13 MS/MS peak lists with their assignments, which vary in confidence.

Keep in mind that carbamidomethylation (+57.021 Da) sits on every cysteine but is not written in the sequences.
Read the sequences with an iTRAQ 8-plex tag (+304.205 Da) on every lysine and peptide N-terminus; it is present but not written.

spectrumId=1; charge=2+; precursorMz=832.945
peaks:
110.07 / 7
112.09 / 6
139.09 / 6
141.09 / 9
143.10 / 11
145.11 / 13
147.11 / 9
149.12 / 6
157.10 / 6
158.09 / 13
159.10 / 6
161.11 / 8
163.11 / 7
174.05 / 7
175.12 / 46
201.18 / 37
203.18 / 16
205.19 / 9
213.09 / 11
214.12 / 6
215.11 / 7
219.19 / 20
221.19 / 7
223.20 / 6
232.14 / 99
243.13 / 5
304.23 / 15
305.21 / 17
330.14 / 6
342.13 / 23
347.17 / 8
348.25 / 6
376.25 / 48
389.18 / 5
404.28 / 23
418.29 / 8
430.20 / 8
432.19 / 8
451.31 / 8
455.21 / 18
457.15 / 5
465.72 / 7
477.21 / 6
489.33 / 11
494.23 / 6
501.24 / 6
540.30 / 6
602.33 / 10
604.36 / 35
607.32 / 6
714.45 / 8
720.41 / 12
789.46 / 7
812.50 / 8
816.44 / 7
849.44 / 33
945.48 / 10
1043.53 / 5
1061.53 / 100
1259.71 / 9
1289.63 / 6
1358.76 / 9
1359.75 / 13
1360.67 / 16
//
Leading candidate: ALDPDELLFDGR, 0.99
PTMs: only the fixed ones; Calculated monoisotopic mass: 1663.8724 Da; Intensity explained: 58%; Backbone bonds with an ion: 10 of 11
Ion assignments:
1061.53,y9
232.14,y2
376.25,b1
175.12,y1
604.36,b3
849.44,y7
342.13,int PDE
455.21,int PDEL
158.09,y1-NH3
720.41,y6
489.33,b2
213.09,int DP
945.48,b6
347.17,y3
816.44,b5
215.11,y2-NH3
1289.63,y11
348.25,a1
330.14,y3-NH3
112.09,R-NH3 immonium
477.21,y4-NH3
607.32,y5
494.23,y4
457.15,int DPDE
243.13,int EL

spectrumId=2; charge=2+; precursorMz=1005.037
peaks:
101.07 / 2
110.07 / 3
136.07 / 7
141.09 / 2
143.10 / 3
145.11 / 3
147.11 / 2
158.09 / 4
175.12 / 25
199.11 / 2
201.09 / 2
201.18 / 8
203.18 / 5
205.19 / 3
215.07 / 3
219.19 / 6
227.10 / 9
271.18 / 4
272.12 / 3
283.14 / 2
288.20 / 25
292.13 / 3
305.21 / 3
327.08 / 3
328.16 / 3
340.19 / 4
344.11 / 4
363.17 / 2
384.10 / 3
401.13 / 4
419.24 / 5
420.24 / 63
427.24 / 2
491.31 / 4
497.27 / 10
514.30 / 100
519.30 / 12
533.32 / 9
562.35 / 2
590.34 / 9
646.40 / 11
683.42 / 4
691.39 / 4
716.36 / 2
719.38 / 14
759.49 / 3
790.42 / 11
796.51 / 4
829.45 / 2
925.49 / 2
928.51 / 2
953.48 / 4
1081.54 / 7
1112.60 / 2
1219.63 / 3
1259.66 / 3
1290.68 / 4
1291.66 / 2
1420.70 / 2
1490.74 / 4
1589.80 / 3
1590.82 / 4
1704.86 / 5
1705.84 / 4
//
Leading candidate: DVAEAYQVLSDPELR, 0.90
PTMs: only the fixed ones; Calculated monoisotopic mass: 2008.0420 Da; Intensity explained: 75%; Backbone bonds with an ion: 12 of 14
Ion assignments:
514.30,y4
420.24,b1
288.20,y2
175.12,y1
719.38,b4
519.30,b2
790.42,b5
497.27,y4-NH3
590.34,b3
227.10,int PE
136.07,Y immonium
1081.54,b7
1490.74,y13
491.31,a2
271.18,y2-NH3
158.09,y1-NH3
1290.68,y11
953.48,b6
340.19,int PEL
691.39,a4
305.21,whole tag
1589.80,y14
1219.63,y10
292.13,int YQ
272.12,int AEA
829.45,y7
925.49,a6
201.09,int AE
363.17,int AYQ
101.07,Q immonium
562.35,a3
716.36,y6
199.11,int PE-CO
928.51,y8

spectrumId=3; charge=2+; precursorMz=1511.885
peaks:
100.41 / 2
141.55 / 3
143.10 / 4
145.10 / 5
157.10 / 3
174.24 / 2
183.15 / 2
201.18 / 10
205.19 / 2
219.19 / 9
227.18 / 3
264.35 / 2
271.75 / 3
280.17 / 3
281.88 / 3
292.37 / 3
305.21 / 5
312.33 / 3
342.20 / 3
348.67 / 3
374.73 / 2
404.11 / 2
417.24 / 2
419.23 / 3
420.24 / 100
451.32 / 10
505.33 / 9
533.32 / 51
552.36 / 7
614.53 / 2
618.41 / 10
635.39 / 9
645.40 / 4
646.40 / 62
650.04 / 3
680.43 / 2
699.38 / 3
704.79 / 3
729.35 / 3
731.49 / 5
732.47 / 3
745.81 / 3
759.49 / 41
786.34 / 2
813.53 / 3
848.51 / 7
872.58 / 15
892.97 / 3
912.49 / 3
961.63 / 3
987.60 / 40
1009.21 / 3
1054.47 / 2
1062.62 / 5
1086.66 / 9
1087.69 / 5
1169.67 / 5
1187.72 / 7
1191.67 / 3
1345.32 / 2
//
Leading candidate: DILLLDVTPLSLGIETLGGVM(ox)TK, 0.90
PTMs: oxidation on M21; Calculated monoisotopic mass: 3021.7497 Da; Intensity explained: 70%; Backbone bonds with an ion: 9 of 22
Ion assignments:
420.24,b1
646.40,b3
533.32,b2
759.49,b4
987.60,b6
872.58,b5
451.32,y1
618.41,a3
1086.66,b7
505.33,a2
552.36,y2
848.51,y6-CH4SO
731.49,a4
227.18,int IL
157.10,int GV

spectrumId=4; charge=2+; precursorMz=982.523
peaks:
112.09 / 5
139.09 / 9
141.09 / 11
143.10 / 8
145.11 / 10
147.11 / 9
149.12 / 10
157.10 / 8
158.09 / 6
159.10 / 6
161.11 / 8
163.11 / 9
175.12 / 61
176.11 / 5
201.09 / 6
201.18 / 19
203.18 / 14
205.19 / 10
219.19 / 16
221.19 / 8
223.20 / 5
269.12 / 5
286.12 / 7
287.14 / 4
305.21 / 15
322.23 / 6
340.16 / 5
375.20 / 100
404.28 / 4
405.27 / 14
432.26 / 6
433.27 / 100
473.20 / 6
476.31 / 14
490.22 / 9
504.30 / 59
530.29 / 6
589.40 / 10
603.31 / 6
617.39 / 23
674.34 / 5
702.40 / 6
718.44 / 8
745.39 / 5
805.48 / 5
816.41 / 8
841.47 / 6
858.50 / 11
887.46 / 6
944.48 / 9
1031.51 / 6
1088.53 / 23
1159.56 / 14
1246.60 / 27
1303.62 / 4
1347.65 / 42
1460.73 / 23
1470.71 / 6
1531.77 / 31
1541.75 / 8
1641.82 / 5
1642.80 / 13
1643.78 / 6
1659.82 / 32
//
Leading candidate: QAITSAGSGAAAALDAER, 0.99
PTMs: only the fixed ones; Calculated monoisotopic mass: 1963.0277 Da; Intensity explained: 68%; Backbone bonds with an ion: 16 of 17
Ion assignments:
375.20,y3
433.27,b1
175.12,y1
504.30,b2
1347.65,y15
1531.77,y17
1246.60,y14
1460.73,y16
617.39,b3
1088.53,y12
1159.56,y13
405.27,a1
476.31,a2
858.50,b6-H2O
589.40,a3
490.22,y4
944.48,y10
718.44,b4
816.41,y8
1031.51,y11
158.09,y1-NH3
603.31,y5
887.46,y9
473.20,y4-NH3
201.09,int AE
805.48,b5
745.39,y7
674.34,y6
112.09,R-NH3 immonium
287.14,y2-NH3

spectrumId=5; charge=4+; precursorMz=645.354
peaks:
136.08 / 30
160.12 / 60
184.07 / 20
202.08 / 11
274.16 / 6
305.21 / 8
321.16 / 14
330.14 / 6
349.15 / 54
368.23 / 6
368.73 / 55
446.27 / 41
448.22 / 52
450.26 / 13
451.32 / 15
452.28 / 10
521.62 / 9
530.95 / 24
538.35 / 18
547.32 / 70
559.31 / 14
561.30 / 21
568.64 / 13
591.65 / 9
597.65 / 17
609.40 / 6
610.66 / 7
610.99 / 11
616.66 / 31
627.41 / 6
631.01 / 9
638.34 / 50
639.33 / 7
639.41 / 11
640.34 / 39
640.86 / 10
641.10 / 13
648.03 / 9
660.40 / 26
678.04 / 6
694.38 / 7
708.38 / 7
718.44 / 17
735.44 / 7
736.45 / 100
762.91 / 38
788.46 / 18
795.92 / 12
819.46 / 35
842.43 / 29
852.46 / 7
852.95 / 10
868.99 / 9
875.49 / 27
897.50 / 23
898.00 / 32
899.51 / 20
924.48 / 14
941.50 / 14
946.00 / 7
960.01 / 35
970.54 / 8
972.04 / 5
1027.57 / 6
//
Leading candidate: FADFGVLHRNELSGALTGLTR, 0.99
PTMs: only the fixed ones; Calculated monoisotopic mass: 2577.3970 Da; Intensity explained: 52%; Backbone bonds with an ion: 15 of 20
Ion assignments:
547.32,y5
638.34,b3
446.27,y4
640.34,b15^3
762.91,y14^2
819.46,y15^2
960.01,b15^2
898.00,y17^2 isotope
616.66,b14^3
842.43,b5
875.49,y9
660.40,y6
530.95,b11^3
897.50,y17^2
788.46,y8
597.65,b13^3
924.48,b14^2
559.31,y11^2
941.50,b6
641.10,p-NH3^4
568.64,b12^3
795.92,b11^2
452.28,b1
640.86,p-H2O^4
852.95,b12^2 isotope
868.99,y16^2
305.21,whole tag
852.46,b12^2
694.38,y13^2
678.04,b16^3
274.16,y5^2

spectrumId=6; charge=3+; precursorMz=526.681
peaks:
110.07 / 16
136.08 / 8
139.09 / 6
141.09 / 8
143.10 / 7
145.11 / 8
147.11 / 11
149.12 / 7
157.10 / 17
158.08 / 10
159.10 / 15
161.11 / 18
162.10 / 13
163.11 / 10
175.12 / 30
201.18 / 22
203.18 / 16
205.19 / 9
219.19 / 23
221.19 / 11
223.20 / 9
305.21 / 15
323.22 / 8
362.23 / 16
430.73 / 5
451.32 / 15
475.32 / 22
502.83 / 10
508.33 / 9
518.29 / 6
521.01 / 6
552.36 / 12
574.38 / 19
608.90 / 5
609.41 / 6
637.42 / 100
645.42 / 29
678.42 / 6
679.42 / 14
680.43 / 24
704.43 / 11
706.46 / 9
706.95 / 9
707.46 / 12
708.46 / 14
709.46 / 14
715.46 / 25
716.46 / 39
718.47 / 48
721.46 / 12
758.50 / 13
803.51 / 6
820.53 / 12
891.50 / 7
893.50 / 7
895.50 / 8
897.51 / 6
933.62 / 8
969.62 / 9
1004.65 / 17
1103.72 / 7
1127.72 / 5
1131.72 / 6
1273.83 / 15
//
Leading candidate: GLVALVNKR, 0.99
PTMs: only the fixed ones; Calculated monoisotopic mass: 1577.0238 Da; Intensity explained: 26%; Backbone bonds with an ion: 7 of 8
Ion assignments:
175.12,y1
645.42,b4
475.32,b2
574.38,b3
1004.65,y6
362.23,b1
758.50,b5
721.46,y3
820.53,y4
552.36,y7^2
704.43,y3-NH3
502.83,y6^2
933.62,y5
1103.72,y7
521.01,p-NH3^3
803.51,y4-NH3
609.41,y8^2 isotope
608.90,y8^2

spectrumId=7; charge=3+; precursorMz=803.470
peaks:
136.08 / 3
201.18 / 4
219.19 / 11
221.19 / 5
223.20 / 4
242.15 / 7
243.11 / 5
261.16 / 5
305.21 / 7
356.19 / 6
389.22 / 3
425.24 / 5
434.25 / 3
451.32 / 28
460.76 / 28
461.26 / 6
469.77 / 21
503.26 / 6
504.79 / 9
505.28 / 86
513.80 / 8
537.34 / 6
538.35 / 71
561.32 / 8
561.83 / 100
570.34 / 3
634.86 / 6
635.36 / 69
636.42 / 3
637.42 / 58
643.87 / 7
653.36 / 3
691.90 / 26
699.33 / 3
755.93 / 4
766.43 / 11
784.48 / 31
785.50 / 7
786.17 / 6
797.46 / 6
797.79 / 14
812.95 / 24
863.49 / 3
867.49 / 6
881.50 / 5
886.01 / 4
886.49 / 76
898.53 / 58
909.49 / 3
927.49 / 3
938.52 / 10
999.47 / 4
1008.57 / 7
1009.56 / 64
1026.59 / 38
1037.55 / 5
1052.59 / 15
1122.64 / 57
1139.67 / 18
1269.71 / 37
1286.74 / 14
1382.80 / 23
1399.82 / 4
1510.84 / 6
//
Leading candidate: YGGAITAALFLQNFVSK, 0.99
PTMs: only the fixed ones; Calculated monoisotopic mass: 2407.3725 Da; Intensity explained: 78%; Backbone bonds with an ion: 13 of 16
Ion assignments:
561.83,y7-NH3^2
505.28,y6-NH3^2
538.35,y2
635.36,y8-NH3^2
1009.56,b8
898.53,y5
637.42,y3
1122.64,b9
1026.59,y6
1269.71,b10
784.48,y4
451.32,y1
691.90,y9-NH3^2
1382.80,b11
1139.67,y7
1286.74,y8
797.79,p-NH3^3
766.43,b5
938.52,b7
504.79,y6-H2O^2
513.80,y6^2
643.87,y8^2
242.15,int LQ
1008.57,y6-H2O
305.21,whole tag
634.86,y8-H2O^2
356.19,int LQN
797.46,p-H2O^3
867.49,b6
1510.84,b12
503.26,int FLQN
881.50,y5-NH3
243.11,int QN
261.16,int LF
1399.82,y9
653.36,b4
570.34,y7^2
136.08,Y immonium
389.22,int FLQ

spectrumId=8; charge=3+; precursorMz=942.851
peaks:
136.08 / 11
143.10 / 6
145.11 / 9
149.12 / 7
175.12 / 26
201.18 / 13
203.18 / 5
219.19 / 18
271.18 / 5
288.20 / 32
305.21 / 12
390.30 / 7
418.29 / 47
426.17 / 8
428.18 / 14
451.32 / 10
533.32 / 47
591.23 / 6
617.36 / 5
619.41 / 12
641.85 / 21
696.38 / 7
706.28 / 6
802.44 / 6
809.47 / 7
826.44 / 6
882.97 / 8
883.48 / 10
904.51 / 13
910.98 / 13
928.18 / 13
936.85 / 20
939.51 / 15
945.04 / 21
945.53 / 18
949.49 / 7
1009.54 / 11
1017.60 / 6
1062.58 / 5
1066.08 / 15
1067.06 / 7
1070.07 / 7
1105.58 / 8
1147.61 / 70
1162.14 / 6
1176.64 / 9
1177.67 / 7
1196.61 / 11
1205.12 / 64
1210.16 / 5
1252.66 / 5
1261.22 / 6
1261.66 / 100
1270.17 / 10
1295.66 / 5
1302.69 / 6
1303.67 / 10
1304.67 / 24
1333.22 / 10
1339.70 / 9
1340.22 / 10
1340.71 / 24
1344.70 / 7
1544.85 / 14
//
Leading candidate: IDYLETSRPTAVNLFNALSELR, 0.99
PTMs: only the fixed ones; Calculated monoisotopic mass: 2825.5230 Da; Intensity explained: 65%; Backbone bonds with an ion: 14 of 21
Ion assignments:
1261.66,b20-NH3^2
1147.61,y20^2
1205.12,y21^2
533.32,b2
418.29,b1
288.20,y2
175.12,y1
641.85,b8^2
936.85,p-H2O^3
1066.08,y19^2
939.51,b14^2
1544.85,y14
305.21,whole tag
1196.61,y21-NH3^2
136.08,Y immonium
1009.54,y18^2
883.48,b13^2 isotope
1270.17,b20^2
1176.64,y10
882.97,b13^2
1105.58,b17^2
809.47,b4
390.30,a1
949.49,y8
696.38,b3
1070.07,b16^2
802.44,y7
1162.14,b18^2
271.18,y2-NH3
617.36,y5
1062.58,y9

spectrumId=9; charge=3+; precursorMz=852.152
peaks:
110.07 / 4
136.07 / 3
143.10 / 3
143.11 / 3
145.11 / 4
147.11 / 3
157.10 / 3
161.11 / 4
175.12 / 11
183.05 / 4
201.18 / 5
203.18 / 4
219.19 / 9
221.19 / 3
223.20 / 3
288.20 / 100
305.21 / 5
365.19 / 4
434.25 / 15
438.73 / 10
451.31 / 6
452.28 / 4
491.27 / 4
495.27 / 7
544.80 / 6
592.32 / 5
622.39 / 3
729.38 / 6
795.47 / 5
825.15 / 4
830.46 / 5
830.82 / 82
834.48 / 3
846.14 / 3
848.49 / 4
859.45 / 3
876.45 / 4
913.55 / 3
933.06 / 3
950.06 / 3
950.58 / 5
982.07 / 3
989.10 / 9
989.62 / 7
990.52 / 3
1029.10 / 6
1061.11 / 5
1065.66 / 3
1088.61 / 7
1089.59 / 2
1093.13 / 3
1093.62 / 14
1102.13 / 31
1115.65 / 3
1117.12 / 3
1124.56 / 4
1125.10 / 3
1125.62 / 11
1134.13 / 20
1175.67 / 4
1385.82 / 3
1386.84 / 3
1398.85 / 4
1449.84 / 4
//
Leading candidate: EGTHFLVPIIQRPVIM(ox)DIR, 0.50; EGTHFIVPIIQRPVIM(ox)DIR, 0.50
These differ only by I and L, which have the same mass.
Ion assignments, assuming the first:
288.20,y2
830.82,p-CH4SO^3
1134.13,b17^2
434.25,b1
175.12,y1
1125.62,y9-H2O
438.73,b5^2
1088.61,b7
495.27,b6^2
1029.10,y18-CH4SO^2
544.80,b7^2
729.38,b4
1061.11,y18^2
305.21,whole tag
592.32,b3
795.47,y7-CH4SO
491.27,b2
365.19,b4^2
1449.84,y12-NH3
876.45,b5
848.49,b12^2
110.07,H immonium
982.07,y16^2
950.06,y16-CH4SO^2
913.55,y15^2
846.14,p-H2O^3
859.45,y7

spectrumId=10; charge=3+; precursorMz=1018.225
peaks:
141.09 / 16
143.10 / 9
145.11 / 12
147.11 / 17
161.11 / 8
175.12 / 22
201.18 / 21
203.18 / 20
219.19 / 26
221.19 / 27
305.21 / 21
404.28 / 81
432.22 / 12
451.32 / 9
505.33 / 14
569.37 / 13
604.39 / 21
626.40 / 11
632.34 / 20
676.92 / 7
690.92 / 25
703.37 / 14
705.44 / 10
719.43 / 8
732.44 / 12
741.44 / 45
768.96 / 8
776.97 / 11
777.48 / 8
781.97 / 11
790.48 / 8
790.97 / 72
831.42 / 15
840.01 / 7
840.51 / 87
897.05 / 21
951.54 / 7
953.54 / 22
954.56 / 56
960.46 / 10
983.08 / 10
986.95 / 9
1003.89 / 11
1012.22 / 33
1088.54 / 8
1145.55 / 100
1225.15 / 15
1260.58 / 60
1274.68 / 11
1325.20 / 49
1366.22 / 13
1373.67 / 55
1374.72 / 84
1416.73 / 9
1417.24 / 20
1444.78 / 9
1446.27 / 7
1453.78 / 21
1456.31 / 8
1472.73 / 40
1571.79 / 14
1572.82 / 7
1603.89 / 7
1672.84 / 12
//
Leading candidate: VTVTKNETVVLDGAGEQASIQER, 0.99
PTMs: only the fixed ones; Calculated monoisotopic mass: 3051.6662 Da; Intensity explained: 67%; Backbone bonds with an ion: 19 of 22
Ion assignments:
1145.55,y11
840.51,b10^2
404.28,b1
790.97,b9^2
1260.58,y12
954.56,b12^2
1373.67,y13
1325.20,y22^2
741.44,b8^2
1472.73,y14
1012.22,p-H2O^3
690.92,b7^2
175.12,y1
604.39,b3
897.05,b11^2
632.34,y5
831.42,y7
1225.15,y20^2
505.33,b2
703.37,y6
1571.79,y15
569.37,b5^2
432.22,y3
1672.84,y16
732.44,b8-H2O^2
781.97,b9-H2O^2
626.40,b6^2
1274.68,y21^2
983.08,b13^2
705.44,b4
960.46,y8
1088.54,y10

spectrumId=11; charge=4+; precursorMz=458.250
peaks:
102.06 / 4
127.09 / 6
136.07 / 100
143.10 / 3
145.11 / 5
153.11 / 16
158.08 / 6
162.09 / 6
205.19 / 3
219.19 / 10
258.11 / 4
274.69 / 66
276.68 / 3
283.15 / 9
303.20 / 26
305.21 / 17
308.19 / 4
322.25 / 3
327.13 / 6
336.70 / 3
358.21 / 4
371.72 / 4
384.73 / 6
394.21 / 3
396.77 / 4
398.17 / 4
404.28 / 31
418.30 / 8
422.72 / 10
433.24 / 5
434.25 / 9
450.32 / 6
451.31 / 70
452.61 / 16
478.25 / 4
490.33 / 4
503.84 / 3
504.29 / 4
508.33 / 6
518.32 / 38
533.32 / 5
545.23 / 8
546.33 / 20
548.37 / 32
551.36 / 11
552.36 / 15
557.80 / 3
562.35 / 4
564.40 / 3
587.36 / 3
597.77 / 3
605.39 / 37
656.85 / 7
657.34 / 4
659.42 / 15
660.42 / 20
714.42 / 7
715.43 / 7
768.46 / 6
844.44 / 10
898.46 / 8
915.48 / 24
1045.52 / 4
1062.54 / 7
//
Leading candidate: VNPGDGAFYGPK, 0.90
PTMs: only the fixed ones; Calculated monoisotopic mass: 1828.9933 Da; Intensity explained: 64%; Backbone bonds with an ion: 8 of 11
Ion assignments:
136.07,Y immonium
451.31,y1
274.69,y2^2
518.32,b2
605.39,y3
548.37,y2
404.28,b1
303.20,y3^2
915.48,b7
305.21,whole tag
844.44,b6
898.46,b7-NH3
545.23,int PGDGAF
656.85,y10^2
1062.54,b8
327.13,int PGDG
768.46,y4
384.73,y4^2
1045.52,b8-NH3
398.17,int PGDGA
490.33,a2

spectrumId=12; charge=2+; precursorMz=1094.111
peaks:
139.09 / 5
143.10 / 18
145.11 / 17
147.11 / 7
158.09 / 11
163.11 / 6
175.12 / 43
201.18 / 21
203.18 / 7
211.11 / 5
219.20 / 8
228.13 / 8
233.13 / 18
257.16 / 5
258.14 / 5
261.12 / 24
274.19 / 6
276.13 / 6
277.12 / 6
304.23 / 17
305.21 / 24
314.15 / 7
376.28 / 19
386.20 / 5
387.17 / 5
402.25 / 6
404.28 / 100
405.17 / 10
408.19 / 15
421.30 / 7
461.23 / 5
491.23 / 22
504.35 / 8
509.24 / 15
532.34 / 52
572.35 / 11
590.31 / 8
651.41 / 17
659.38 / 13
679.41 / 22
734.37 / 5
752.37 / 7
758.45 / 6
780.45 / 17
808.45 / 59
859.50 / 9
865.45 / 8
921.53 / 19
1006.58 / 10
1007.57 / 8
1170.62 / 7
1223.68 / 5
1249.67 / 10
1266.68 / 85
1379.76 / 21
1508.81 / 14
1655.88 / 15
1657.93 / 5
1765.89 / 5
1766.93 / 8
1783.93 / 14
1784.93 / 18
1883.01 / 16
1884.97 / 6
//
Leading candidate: VQFEIPYFTVSGIQVR, 0.99
PTMs: only the fixed ones; Calculated monoisotopic mass: 2186.2042 Da; Intensity explained: 77%; Backbone bonds with an ion: 13 of 15
Ion assignments:
404.28,b1
1266.68,y11
808.45,b4
532.34,b2
175.12,y1
305.21,whole tag
261.12,int PY
679.41,b3
1379.76,y12
376.28,a1
921.53,b5
1784.93,y15 isotope
233.13,int PY-CO
780.45,a4
651.41,a3
509.24,int PYFT
408.19,int PYF
1655.88,y14
1508.81,y13
1783.93,y15
659.38,y6
158.09,y1-NH3
572.35,y5
405.17,int QFE
1006.58,y9
1249.67,y11-NH3
859.50,y8
504.35,a2
228.13,int QV
1766.93,y15-NH3
758.45,y7
277.12,int FE
274.19,y2
276.13,int QF
402.25,y3
386.20,int SGIQ
257.16,y2-NH3
258.14,int SGI
387.17,int QFE-H2O

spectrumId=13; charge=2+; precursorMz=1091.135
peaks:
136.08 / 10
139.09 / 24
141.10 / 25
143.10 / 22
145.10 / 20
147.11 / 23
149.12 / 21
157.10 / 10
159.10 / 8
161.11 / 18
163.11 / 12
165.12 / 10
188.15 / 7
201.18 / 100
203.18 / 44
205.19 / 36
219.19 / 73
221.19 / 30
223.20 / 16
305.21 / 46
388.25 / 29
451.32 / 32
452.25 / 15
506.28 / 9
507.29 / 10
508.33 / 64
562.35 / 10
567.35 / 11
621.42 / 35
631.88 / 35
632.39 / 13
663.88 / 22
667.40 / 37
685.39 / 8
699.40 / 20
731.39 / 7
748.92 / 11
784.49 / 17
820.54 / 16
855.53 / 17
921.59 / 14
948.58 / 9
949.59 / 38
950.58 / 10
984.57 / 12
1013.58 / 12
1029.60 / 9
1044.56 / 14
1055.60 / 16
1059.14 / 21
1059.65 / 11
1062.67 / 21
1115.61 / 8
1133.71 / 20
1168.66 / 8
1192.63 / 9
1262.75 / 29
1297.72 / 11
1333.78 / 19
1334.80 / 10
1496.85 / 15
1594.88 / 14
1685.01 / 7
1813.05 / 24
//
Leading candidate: M(ox)KEIAEAYLGK, 0.99
PTMs: oxidation on M1; Calculated monoisotopic mass: 2180.2643 Da; Intensity explained: 37%; Backbone bonds with an ion: 10 of 10
Ion assignments:
508.33,y2
305.21,whole tag
949.59,b3-CH4SO
621.42,y3
451.32,y1
1262.75,b6-CH4SO
663.88,b6^2
1062.67,b4-CH4SO
1059.14,p-CH4SO^2
1133.71,b5-CH4SO
699.40,b7^2
784.49,y4
855.53,y5
1055.60,y7
820.54,b2-CH4SO
1496.85,b8-CH4SO
452.25,b1
984.57,y6
1013.58,b3
1297.72,y9
136.08,Y immonium
1168.66,y8

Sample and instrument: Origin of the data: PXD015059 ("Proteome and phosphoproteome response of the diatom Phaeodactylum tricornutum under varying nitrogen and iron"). The sample comes from Phaeodactylum tricornutum. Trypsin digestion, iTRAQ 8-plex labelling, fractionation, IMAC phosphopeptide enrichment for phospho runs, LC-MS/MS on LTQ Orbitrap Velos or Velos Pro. Proteins were subjected to digestion with trypsin. Mass spectrometer used: LTQ Orbitrap Velos.